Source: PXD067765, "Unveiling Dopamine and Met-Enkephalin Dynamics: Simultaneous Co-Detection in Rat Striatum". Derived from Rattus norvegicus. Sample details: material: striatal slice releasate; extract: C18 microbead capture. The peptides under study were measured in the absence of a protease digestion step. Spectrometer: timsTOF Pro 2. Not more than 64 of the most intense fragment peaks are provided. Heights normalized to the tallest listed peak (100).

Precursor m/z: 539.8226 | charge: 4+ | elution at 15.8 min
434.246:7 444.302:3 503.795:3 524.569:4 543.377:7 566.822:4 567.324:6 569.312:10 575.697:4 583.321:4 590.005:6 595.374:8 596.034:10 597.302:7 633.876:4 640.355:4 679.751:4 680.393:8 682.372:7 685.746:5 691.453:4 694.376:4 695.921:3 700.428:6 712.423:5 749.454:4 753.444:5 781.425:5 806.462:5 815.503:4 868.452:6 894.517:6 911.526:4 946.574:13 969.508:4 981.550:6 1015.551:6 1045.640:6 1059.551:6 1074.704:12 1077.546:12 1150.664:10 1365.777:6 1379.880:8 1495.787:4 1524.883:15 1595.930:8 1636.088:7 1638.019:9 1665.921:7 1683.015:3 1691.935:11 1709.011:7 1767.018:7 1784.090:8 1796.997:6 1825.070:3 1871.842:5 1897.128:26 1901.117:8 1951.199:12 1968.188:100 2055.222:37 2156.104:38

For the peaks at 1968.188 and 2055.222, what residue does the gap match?
The difference is 87.034, which corresponds to serine (S), residue mass 87.032.

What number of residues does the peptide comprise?
The peptide has 19 residues.

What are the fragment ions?
444.302 = y4, 543.377 = y5, 595.374 = y15^3+, 685.746 = y18^3+, 691.453 = y12-17^2+, 946.574 = y8, 969.508 = b9, 1074.704 = y9, 1595.930 = b14-18, 1683.015 = y14, 1767.018 = b16-17, 1784.090 = y15, 1897.128 = b17, 1951.199 = y17-17, 1968.188 = y17, 2055.222 = y18

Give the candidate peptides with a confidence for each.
{"TSAITRQPNIKQKFVALLK": 0.98}

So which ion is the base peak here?
m/z 1968.188 represents y17, namely the last 17 residues (AITRQPNIKQKFVALLK), charge 1+.